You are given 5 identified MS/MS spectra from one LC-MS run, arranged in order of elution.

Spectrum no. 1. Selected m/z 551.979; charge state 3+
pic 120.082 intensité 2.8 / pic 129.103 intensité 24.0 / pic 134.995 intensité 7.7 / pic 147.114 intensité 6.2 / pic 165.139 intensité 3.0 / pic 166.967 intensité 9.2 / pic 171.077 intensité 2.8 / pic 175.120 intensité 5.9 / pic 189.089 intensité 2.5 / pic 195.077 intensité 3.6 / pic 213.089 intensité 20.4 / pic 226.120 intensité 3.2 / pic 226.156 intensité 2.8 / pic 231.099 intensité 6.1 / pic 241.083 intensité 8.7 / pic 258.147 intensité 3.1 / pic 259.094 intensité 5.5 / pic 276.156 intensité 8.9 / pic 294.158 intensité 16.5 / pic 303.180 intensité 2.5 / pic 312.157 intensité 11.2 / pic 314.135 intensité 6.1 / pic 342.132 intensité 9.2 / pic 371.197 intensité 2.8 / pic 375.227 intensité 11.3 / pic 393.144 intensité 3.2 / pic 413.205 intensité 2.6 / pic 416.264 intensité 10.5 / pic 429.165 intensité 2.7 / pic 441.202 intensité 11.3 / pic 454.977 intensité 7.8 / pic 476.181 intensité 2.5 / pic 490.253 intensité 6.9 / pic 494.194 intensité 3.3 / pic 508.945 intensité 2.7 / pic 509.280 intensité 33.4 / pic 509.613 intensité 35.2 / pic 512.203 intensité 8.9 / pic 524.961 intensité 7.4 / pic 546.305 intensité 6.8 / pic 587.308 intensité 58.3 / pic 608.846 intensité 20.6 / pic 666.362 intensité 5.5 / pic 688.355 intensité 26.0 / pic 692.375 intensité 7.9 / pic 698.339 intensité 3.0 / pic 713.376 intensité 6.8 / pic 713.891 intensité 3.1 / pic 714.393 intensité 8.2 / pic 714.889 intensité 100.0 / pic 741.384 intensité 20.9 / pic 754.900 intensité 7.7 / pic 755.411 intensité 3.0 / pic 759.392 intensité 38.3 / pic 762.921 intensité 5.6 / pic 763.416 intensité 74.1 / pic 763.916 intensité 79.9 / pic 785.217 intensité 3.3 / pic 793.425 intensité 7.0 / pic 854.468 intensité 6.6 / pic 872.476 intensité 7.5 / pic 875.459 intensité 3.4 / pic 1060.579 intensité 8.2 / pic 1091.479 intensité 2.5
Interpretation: KPPN(+0.98)RPGITFEIGAR
ID confidence: 0.99
Fragment assignments:
pic 120.082 intensité 2.8 [immonium F] / pic 129.103 intensité 24.0 [n/a] / pic 134.995 intensité 7.7 [n/a] / pic 147.114 intensité 6.2 [n/a] / pic 165.139 intensité 3.0 [n/a] / pic 166.967 intensité 9.2 [n/a] / pic 171.077 intensité 2.8 [n/a] / pic 175.120 intensité 5.9 [y1] / pic 189.089 intensité 2.5 [n/a] / pic 195.077 intensité 3.6 [n/a] / pic 213.089 intensité 20.4 [n/a] / pic 226.120 intensité 3.2 [n/a] / pic 226.156 intensité 2.8 [b2] / pic 231.099 intensité 6.1 [n/a] / pic 241.083 intensité 8.7 [n/a] / pic 258.147 intensité 3.1 [n/a] / pic 259.094 intensité 5.5 [n/a] / pic 276.156 intensité 8.9 [n/a] / pic 294.158 intensité 16.5 [n/a] / pic 303.180 intensité 2.5 [y3] / pic 312.157 intensité 11.2 [n/a] / pic 314.135 intensité 6.1 [n/a] / pic 342.132 intensité 9.2 [n/a] / pic 371.197 intensité 2.8 [EIGA internal] / pic 375.227 intensité 11.3 [n/a] / pic 393.144 intensité 3.2 [n/a] / pic 413.205 intensité 2.6 [n/a] / pic 416.264 intensité 10.5 [y4] / pic 429.165 intensité 2.7 [n/a] / pic 441.202 intensité 11.3 [n/a] / pic 454.977 intensité 7.8 [n/a] / pic 476.181 intensité 2.5 [n/a] / pic 490.253 intensité 6.9 [n/a] / pic 494.194 intensité 3.3 [n/a] / pic 508.945 intensité 2.7 [n/a] / pic 509.280 intensité 33.4 [y14+++] / pic 509.613 intensité 35.2 [y14+++ iso1] / pic 512.203 intensité 8.9 [n/a] / pic 524.961 intensité 7.4 [n/a] / pic 546.305 intensité 6.8 [parent-NH3+++] / pic 587.308 intensité 58.3 [n/a] / pic 608.846 intensité 20.6 [y11++] / pic 666.362 intensité 5.5 [y12++] / pic 688.355 intensité 26.0 [n/a] / pic 692.375 intensité 7.9 [y6] / pic 698.339 intensité 3.0 [n/a] / pic 713.376 intensité 6.8 [n/a] / pic 713.891 intensité 3.1 [n/a] / pic 714.393 intensité 8.2 [n/a] / pic 714.889 intensité 100.0 [y13++] / pic 741.384 intensité 20.9 [n/a] / pic 754.900 intensité 7.7 [y14-NH3++] / pic 755.411 intensité 3.0 [n/a] / pic 759.392 intensité 38.3 [n/a] / pic 762.921 intensité 5.6 [n/a] / pic 763.416 intensité 74.1 [y14++] / pic 763.916 intensité 79.9 [y14++ iso1] / pic 785.217 intensité 3.3 [n/a] / pic 793.425 intensité 7.0 [y7] / pic 854.468 intensité 6.6 [n/a] / pic 872.476 intensité 7.5 [n/a] / pic 875.459 intensité 3.4 [n/a] / pic 1060.579 intensité 8.2 [y10] / pic 1091.479 intensité 2.5 [n/a]

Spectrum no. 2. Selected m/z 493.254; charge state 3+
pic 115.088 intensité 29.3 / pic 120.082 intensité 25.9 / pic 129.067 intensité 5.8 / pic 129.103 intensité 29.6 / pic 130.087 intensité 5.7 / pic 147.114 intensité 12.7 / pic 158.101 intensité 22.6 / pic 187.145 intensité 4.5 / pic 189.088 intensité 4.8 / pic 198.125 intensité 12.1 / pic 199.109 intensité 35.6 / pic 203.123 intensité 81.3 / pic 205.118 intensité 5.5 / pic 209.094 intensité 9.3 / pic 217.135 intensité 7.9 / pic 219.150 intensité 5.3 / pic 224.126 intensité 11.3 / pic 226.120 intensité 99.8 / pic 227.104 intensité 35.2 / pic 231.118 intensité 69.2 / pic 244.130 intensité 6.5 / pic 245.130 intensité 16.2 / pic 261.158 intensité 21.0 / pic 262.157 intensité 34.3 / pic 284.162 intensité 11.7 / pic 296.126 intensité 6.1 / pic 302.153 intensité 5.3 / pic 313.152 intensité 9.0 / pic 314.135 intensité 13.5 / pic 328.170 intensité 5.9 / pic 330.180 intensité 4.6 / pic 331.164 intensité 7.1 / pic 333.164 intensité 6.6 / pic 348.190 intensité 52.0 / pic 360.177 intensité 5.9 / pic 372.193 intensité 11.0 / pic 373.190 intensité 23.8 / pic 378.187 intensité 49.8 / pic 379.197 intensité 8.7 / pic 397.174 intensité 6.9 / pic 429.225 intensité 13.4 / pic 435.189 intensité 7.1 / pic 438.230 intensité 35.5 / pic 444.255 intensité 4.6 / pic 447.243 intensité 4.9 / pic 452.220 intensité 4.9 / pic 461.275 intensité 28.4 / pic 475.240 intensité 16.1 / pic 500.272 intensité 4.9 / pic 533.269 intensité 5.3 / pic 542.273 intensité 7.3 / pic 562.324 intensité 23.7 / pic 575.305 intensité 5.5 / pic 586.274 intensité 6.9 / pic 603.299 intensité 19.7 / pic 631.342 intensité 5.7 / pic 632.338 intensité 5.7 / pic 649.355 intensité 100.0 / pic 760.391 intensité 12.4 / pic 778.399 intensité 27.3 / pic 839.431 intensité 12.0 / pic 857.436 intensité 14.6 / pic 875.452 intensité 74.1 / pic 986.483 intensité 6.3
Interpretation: MVFPQPESTLSNK
ID confidence: 0.99
Fragment assignments:
pic 115.088 intensité 29.3 [n/a] / pic 120.082 intensité 25.9 [immonium F] / pic 129.067 intensité 5.8 [n/a] / pic 129.103 intensité 29.6 [y1-H2O] / pic 130.087 intensité 5.7 [y1-NH3] / pic 147.114 intensité 12.7 [y1] / pic 158.101 intensité 22.6 [n/a] / pic 187.145 intensité 4.5 [n/a] / pic 189.088 intensité 4.8 [ST internal] / pic 198.125 intensité 12.1 [PQ-CO internal] / pic 199.109 intensité 35.6 [PE-CO internal] / pic 203.123 intensité 81.3 [a2] / pic 205.118 intensité 5.5 [n/a] / pic 209.094 intensité 9.3 [PE-H2O internal] / pic 217.135 intensité 7.9 [FP-CO internal] / pic 219.150 intensité 5.3 [n/a] / pic 224.126 intensité 11.3 [n/a] / pic 226.120 intensité 99.8 [PQ internal] / pic 227.104 intensité 35.2 [PE internal] / pic 231.118 intensité 69.2 [b2] / pic 244.130 intensité 6.5 [y2-NH3] / pic 245.130 intensité 16.2 [FP internal] / pic 261.158 intensité 21.0 [y2] / pic 262.157 intensité 34.3 [n/a] / pic 284.162 intensité 11.7 [n/a] / pic 296.126 intensité 6.1 [PES-H2O internal] / pic 302.153 intensité 5.3 [n/a] / pic 313.152 intensité 9.0 [n/a] / pic 314.135 intensité 13.5 [PES internal] / pic 328.170 intensité 5.9 [n/a] / pic 330.180 intensité 4.6 [y3-H2O] / pic 331.164 intensité 7.1 [y3-NH3] / pic 333.164 intensité 6.6 [n/a] / pic 348.190 intensité 52.0 [y3] / pic 360.177 intensité 5.9 [b3-H2O] / pic 372.193 intensité 11.0 [n/a] / pic 373.190 intensité 23.8 [FPQ internal] / pic 378.187 intensité 49.8 [b3] / pic 379.197 intensité 8.7 [n/a] / pic 397.174 intensité 6.9 [n/a] / pic 429.225 intensité 13.4 [y8-H2O++] / pic 435.189 intensité 7.1 [n/a] / pic 438.230 intensité 35.5 [y8++] / pic 444.255 intensité 4.6 [n/a] / pic 447.243 intensité 4.9 [a4] / pic 452.220 intensité 4.9 [PQPE internal] / pic 461.275 intensité 28.4 [y4] / pic 475.240 intensité 16.1 [b4] / pic 500.272 intensité 4.9 [n/a] / pic 533.269 intensité 5.3 [n/a] / pic 542.273 intensité 7.3 [y10-NH3++] / pic 562.324 intensité 23.7 [y5] / pic 575.305 intensité 5.5 [a5] / pic 586.274 intensité 6.9 [b5-NH3] / pic 603.299 intensité 19.7 [b5] / pic 631.342 intensité 5.7 [y6-H2O] / pic 632.338 intensité 5.7 [n/a] / pic 649.355 intensité 100.0 [y6] / pic 760.391 intensité 12.4 [y7-H2O] / pic 778.399 intensité 27.3 [y7] / pic 839.431 intensité 12.0 [n/a] / pic 857.436 intensité 14.6 [y8-H2O] / pic 875.452 intensité 74.1 [y8] / pic 986.483 intensité 6.3 [y9-NH3]

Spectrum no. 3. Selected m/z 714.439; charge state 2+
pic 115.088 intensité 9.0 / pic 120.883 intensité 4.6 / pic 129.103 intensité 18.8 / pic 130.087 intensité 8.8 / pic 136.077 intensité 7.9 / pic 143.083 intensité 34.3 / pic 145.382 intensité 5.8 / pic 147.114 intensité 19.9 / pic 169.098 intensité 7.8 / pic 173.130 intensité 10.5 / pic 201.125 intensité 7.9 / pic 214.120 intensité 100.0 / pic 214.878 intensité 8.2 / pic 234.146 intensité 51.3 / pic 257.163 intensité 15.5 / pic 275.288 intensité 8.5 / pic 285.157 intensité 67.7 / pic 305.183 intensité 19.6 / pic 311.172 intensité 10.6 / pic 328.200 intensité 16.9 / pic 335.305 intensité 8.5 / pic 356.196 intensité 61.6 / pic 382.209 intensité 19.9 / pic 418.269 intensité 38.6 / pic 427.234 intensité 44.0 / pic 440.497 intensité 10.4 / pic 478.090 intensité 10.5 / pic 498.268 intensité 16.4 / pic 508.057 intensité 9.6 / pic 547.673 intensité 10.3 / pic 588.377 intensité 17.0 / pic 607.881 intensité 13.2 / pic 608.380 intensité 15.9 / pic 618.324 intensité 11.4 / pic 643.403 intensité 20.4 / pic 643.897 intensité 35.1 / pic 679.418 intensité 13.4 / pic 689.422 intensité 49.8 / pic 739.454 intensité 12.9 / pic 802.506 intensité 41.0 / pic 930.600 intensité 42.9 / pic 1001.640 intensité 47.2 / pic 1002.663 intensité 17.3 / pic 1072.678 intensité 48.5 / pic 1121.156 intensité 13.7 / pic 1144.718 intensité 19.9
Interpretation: (+43.01)-ARLNKITGLLASK
ID confidence: 0.90
Fragment assignments:
pic 115.088 intensité 9.0 [n/a] / pic 120.883 intensité 4.6 [n/a] / pic 129.103 intensité 18.8 [y1-H2O] / pic 130.087 intensité 8.8 [y1-NH3] / pic 136.077 intensité 7.9 [n/a] / pic 143.083 intensité 34.3 [n/a] / pic 145.382 intensité 5.8 [n/a] / pic 147.114 intensité 19.9 [y1] / pic 169.098 intensité 7.8 [n/a] / pic 173.130 intensité 10.5 [n/a] / pic 201.125 intensité 7.9 [n/a] / pic 214.120 intensité 100.0 [n/a] / pic 214.878 intensité 8.2 [n/a] / pic 234.146 intensité 51.3 [y2] / pic 257.163 intensité 15.5 [n/a] / pic 275.288 intensité 8.5 [n/a] / pic 285.157 intensité 67.7 [n/a] / pic 305.183 intensité 19.6 [y3] / pic 311.172 intensité 10.6 [n/a] / pic 328.200 intensité 16.9 [n/a] / pic 335.305 intensité 8.5 [n/a] / pic 356.196 intensité 61.6 [n/a] / pic 382.209 intensité 19.9 [n/a] / pic 418.269 intensité 38.6 [y4] / pic 427.234 intensité 44.0 [n/a] / pic 440.497 intensité 10.4 [n/a] / pic 478.090 intensité 10.5 [n/a] / pic 498.268 intensité 16.4 [n/a] / pic 508.057 intensité 9.6 [n/a] / pic 547.673 intensité 10.3 [n/a] / pic 588.377 intensité 17.0 [y6] / pic 607.881 intensité 13.2 [n/a] / pic 608.380 intensité 15.9 [n/a] / pic 618.324 intensité 11.4 [n/a] / pic 643.403 intensité 20.4 [n/a] / pic 643.897 intensité 35.1 [n/a] / pic 679.418 intensité 13.4 [n/a] / pic 689.422 intensité 49.8 [y7] / pic 739.454 intensité 12.9 [b6] / pic 802.506 intensité 41.0 [y8] / pic 930.600 intensité 42.9 [y9] / pic 1001.640 intensité 47.2 [n/a] / pic 1002.663 intensité 17.3 [n/a] / pic 1072.678 intensité 48.5 [n/a] / pic 1121.156 intensité 13.7 [n/a] / pic 1144.718 intensité 19.9 [n/a]

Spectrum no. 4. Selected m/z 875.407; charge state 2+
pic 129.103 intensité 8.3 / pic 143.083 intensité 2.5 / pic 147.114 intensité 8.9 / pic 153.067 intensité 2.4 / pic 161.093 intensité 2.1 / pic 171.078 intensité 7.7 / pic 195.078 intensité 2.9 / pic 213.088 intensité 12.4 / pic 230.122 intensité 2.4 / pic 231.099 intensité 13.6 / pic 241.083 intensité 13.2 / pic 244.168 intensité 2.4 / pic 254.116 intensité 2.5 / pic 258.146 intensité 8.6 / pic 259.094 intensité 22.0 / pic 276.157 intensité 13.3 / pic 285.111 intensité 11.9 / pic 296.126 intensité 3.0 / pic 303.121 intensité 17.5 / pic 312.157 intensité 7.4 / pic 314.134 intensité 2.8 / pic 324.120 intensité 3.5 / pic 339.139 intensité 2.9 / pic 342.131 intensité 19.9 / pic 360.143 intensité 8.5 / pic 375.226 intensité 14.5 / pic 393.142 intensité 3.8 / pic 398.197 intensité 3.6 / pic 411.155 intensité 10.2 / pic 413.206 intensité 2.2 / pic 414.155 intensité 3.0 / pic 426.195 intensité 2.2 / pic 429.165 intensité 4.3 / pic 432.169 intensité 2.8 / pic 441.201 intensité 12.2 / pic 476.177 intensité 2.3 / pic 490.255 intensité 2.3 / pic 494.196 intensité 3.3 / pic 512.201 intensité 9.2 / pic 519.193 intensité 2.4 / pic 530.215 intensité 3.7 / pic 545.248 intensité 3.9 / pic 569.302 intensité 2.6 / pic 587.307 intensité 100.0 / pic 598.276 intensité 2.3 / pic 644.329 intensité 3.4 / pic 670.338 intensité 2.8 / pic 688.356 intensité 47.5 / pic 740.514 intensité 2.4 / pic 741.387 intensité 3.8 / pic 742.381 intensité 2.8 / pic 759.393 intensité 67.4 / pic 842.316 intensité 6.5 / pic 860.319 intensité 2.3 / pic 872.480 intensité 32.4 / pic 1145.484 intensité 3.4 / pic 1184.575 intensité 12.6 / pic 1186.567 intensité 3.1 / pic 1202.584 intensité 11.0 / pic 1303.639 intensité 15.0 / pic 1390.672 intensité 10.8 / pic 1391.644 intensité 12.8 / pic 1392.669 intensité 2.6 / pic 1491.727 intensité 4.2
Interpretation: (+42.01)-KEETSTC(+57.02)IATPDVEK
ID confidence: 0.90
Fragment assignments:
pic 129.103 intensité 8.3 [y1-H2O] / pic 143.083 intensité 2.5 [n/a] / pic 147.114 intensité 8.9 [y1] / pic 153.067 intensité 2.4 [n/a] / pic 161.093 intensité 2.1 [n/a] / pic 171.078 intensité 7.7 [n/a] / pic 195.078 intensité 2.9 [n/a] / pic 213.088 intensité 12.4 [PD internal] / pic 230.122 intensité 2.4 [n/a] / pic 231.099 intensité 13.6 [ET internal] / pic 241.083 intensité 13.2 [EE-H2O internal] / pic 244.168 intensité 2.4 [n/a] / pic 254.116 intensité 2.5 [n/a] / pic 258.146 intensité 8.6 [y2-H2O] / pic 259.094 intensité 22.0 [EE internal] / pic 276.157 intensité 13.3 [y2] / pic 285.111 intensité 11.9 [n/a] / pic 296.126 intensité 3.0 [TPD-H2O internal] / pic 303.121 intensité 17.5 [n/a] / pic 312.157 intensité 7.4 [PDV internal] / pic 314.134 intensité 2.8 [TPD internal] / pic 324.120 intensité 3.5 [n/a] / pic 339.139 intensité 2.9 [n/a] / pic 342.131 intensité 19.9 [EET-H2O internal] / pic 360.143 intensité 8.5 [EET internal] / pic 375.226 intensité 14.5 [y3] / pic 393.142 intensité 3.8 [n/a] / pic 398.197 intensité 3.6 [n/a] / pic 411.155 intensité 10.2 [n/a] / pic 413.206 intensité 2.2 [TPDV internal] / pic 414.155 intensité 3.0 [n/a] / pic 426.195 intensité 2.2 [n/a] / pic 429.165 intensité 4.3 [n/a] / pic 432.169 intensité 2.8 [n/a] / pic 441.201 intensité 12.2 [PDVE internal] / pic 476.177 intensité 2.3 [n/a] / pic 490.255 intensité 2.3 [y4] / pic 494.196 intensité 3.3 [n/a] / pic 512.201 intensité 9.2 [n/a] / pic 519.193 intensité 2.4 [n/a] / pic 530.215 intensité 3.7 [n/a] / pic 545.248 intensité 3.9 [n/a] / pic 569.302 intensité 2.6 [y5-H2O] / pic 587.307 intensité 100.0 [y5] / pic 598.276 intensité 2.3 [n/a] / pic 644.329 intensité 3.4 [n/a] / pic 670.338 intensité 2.8 [n/a] / pic 688.356 intensité 47.5 [y6] / pic 740.514 intensité 2.4 [n/a] / pic 741.387 intensité 3.8 [y7-H2O] / pic 742.381 intensité 2.8 [n/a] / pic 759.393 intensité 67.4 [y7] / pic 842.316 intensité 6.5 [n/a] / pic 860.319 intensité 2.3 [n/a] / pic 872.480 intensité 32.4 [y8] / pic 1145.484 intensité 3.4 [n/a] / pic 1184.575 intensité 12.6 [n/a] / pic 1186.567 intensité 3.1 [n/a] / pic 1202.584 intensité 11.0 [y11-H2O] / pic 1303.639 intensité 15.0 [y12-H2O] / pic 1390.672 intensité 10.8 [n/a] / pic 1391.644 intensité 12.8 [n/a] / pic 1392.669 intensité 2.6 [n/a] / pic 1491.727 intensité 4.2 [n/a]

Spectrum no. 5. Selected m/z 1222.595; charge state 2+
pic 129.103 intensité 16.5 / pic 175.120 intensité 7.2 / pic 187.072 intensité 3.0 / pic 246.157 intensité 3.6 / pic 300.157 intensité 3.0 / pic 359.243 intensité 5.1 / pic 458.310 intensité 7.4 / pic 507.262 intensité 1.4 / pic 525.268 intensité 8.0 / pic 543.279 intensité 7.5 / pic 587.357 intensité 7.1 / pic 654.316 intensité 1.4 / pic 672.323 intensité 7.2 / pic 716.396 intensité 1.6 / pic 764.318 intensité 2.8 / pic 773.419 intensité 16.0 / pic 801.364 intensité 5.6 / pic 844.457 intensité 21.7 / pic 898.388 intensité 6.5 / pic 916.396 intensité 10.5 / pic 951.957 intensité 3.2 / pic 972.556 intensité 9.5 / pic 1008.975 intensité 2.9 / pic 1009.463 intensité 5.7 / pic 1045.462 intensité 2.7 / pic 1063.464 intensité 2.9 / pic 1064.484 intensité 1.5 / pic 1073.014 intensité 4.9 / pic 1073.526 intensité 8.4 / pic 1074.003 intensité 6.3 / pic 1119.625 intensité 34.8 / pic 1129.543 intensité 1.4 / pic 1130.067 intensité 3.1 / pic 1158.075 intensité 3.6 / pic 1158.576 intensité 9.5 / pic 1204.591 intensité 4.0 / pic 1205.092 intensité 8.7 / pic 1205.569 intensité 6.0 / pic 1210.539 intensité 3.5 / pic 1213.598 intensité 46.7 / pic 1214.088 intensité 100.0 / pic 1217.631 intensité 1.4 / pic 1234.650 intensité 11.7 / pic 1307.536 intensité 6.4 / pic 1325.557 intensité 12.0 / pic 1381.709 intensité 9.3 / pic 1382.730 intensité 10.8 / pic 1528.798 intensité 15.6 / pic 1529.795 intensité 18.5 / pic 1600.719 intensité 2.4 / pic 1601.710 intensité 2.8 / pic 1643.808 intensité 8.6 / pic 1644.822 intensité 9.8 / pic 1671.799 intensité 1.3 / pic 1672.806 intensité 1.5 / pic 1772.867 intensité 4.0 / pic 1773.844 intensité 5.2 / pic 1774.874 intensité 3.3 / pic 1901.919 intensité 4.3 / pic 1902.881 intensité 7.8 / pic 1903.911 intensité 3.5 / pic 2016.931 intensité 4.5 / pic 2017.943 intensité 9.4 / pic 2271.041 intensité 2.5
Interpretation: EGLKDEEDFFDFKAGEEVLAR
ID confidence: 0.99
Fragment assignments:
pic 129.103 intensité 16.5 [n/a] / pic 175.120 intensité 7.2 [y1] / pic 187.072 intensité 3.0 [b2] / pic 246.157 intensité 3.6 [y2] / pic 300.157 intensité 3.0 [b3] / pic 359.243 intensité 5.1 [y3] / pic 458.310 intensité 7.4 [y4] / pic 507.262 intensité 1.4 [n/a] / pic 525.268 intensité 8.0 [b5-H2O] / pic 543.279 intensité 7.5 [b5] / pic 587.357 intensité 7.1 [y5] / pic 654.316 intensité 1.4 [b6-H2O] / pic 672.323 intensité 7.2 [b6] / pic 716.396 intensité 1.6 [y6] / pic 764.318 intensité 2.8 [n/a] / pic 773.419 intensité 16.0 [y7] / pic 801.364 intensité 5.6 [b7] / pic 844.457 intensité 21.7 [y8] / pic 898.388 intensité 6.5 [b8-H2O] / pic 916.396 intensité 10.5 [b8] / pic 951.957 intensité 3.2 [n/a] / pic 972.556 intensité 9.5 [y9] / pic 1008.975 intensité 2.9 [y17++] / pic 1009.463 intensité 5.7 [n/a] / pic 1045.462 intensité 2.7 [b9-H2O] / pic 1063.464 intensité 2.9 [b9] / pic 1064.484 intensité 1.5 [y18-NH3++] / pic 1073.014 intensité 4.9 [y18++] / pic 1073.526 intensité 8.4 [n/a] / pic 1074.003 intensité 6.3 [n/a] / pic 1119.625 intensité 34.8 [y10] / pic 1129.543 intensité 1.4 [y19++] / pic 1130.067 intensité 3.1 [n/a] / pic 1158.075 intensité 3.6 [y20++] / pic 1158.576 intensité 9.5 [y20++ iso1] / pic 1204.591 intensité 4.0 [n/a] / pic 1205.092 intensité 8.7 [n/a] / pic 1205.569 intensité 6.0 [n/a] / pic 1210.539 intensité 3.5 [b10] / pic 1213.598 intensité 46.7 [parent-H2O++] / pic 1214.088 intensité 100.0 [parent-NH3++] / pic 1217.631 intensité 1.4 [y11-NH3] / pic 1234.650 intensité 11.7 [y11] / pic 1307.536 intensité 6.4 [b11-H2O] / pic 1325.557 intensité 12.0 [b11] / pic 1381.709 intensité 9.3 [y12] / pic 1382.730 intensité 10.8 [n/a] / pic 1528.798 intensité 15.6 [y13] / pic 1529.795 intensité 18.5 [y13 iso1] / pic 1600.719 intensité 2.4 [b13] / pic 1601.710 intensité 2.8 [b13 iso1] / pic 1643.808 intensité 8.6 [y14] / pic 1644.822 intensité 9.8 [y14 iso1] / pic 1671.799 intensité 1.3 [n/a] / pic 1672.806 intensité 1.5 [n/a] / pic 1772.867 intensité 4.0 [y15] / pic 1773.844 intensité 5.2 [n/a] / pic 1774.874 intensité 3.3 [n/a] / pic 1901.919 intensité 4.3 [y16] / pic 1902.881 intensité 7.8 [n/a] / pic 1903.911 intensité 3.5 [n/a] / pic 2016.931 intensité 4.5 [y17] / pic 2017.943 intensité 9.4 [y17 iso1] / pic 2271.041 intensité 2.5 [n/a]

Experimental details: The material is from Homo sapiens. Digestion was done with trypsin. Acquired with HCD fragmentation.